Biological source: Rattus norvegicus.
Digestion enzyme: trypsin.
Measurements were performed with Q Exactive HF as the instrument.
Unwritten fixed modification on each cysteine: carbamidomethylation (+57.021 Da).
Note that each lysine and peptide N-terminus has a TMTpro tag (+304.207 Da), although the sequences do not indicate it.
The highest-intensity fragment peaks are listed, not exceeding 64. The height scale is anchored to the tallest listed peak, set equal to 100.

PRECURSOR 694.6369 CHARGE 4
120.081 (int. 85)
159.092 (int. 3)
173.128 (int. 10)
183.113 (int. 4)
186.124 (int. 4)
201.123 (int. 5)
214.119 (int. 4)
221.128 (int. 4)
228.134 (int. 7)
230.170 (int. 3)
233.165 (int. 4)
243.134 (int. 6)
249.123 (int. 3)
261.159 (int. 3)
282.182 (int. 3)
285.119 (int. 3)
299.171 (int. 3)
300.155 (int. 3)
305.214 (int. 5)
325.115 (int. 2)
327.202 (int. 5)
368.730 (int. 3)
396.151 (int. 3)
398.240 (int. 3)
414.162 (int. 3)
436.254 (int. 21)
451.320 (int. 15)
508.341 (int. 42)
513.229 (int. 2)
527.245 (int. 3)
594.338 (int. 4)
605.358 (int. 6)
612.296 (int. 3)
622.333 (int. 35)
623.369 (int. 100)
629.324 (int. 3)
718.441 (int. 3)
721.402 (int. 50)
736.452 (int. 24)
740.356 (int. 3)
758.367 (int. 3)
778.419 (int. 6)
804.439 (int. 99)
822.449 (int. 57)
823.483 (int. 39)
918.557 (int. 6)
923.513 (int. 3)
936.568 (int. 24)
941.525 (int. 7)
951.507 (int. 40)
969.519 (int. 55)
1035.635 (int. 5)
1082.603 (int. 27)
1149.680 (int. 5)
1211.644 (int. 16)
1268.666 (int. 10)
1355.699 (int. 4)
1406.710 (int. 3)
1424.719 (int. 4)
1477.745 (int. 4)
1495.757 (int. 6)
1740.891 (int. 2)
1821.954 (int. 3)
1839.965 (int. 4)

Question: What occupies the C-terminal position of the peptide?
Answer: K (lysine).

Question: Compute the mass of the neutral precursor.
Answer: 2774.518 Da, from (m/z − 1.00728) × 4.

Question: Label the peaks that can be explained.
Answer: 451.320 = y1 +K, 508.341 = y2 +G, 623.369 = y3 +N[+0.9840], 736.452 = y4 +L, 368.730 = y4++, 823.483 = y5 +S, 936.568 = y6 +L, 1035.635 = y7 +V, 1149.680 = y8 +N, 436.254 = b1 +M, 622.333 = b2 +W, 721.402 = b3 +V, 822.449 = b4 +T, 969.519 = b5 +F, 1082.603 = b6 +L, 1211.644 = b7 +E, 1268.666 = b8 +G, 1355.699 = b9 +S, 1740.891 = b13, 1839.965 = b14 +V, 605.358 = y3-H2O, 718.441 = y4-H2O, 918.557 = y6-H2O, 804.439 = b4-H2O, 951.507 = b5-H2O, 1424.719 = b10-H2O, 1495.757 = b11-H2O, 1821.954 = b14-H2O, 594.338 = a2, 941.525 = a5, 173.128 = VT-CO internal, 183.113 = VT-H2O internal, 186.124 = NV-CO internal, 201.123 = VT internal, 214.119 = NV internal, 221.128 = TF-CO internal, 228.134 = LN internal, 233.165 = FL-CO internal, 243.134 = LE internal, 249.123 = TF internal, 261.159 = FL internal, 299.171 = ALN internal, 300.155 = LEG internal, 327.202 = LNV internal, 398.240 = ALNV internal, 120.081 = imm. F, 159.092 = imm. W, 305.214 = intact tag

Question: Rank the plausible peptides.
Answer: MWVTFLEGSSALNVLSLN[+0.9840]GK (0.99)

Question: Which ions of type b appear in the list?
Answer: b1, b2, b3, b4, b5, b6, b7, b8, b9, b13 and b14.